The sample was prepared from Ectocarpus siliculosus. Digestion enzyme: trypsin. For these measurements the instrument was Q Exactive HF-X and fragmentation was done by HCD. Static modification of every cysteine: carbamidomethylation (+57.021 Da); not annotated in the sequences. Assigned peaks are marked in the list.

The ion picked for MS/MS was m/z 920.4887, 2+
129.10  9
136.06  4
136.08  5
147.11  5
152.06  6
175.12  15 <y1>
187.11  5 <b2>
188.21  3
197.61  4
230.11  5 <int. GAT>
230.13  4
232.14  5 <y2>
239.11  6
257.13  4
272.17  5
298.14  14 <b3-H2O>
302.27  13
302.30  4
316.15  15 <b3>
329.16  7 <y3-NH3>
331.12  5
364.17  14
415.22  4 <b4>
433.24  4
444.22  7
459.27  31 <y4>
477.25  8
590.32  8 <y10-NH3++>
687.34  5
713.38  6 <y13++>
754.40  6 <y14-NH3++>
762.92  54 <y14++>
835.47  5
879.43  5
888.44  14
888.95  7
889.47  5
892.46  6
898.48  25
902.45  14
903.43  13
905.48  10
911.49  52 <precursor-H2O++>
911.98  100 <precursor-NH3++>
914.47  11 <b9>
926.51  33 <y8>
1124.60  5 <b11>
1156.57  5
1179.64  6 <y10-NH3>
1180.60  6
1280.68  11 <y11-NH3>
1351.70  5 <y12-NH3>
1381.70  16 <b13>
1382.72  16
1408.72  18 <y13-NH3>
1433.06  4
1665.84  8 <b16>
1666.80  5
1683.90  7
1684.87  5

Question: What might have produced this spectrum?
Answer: VSEVGATNRPIQELNGR 0.99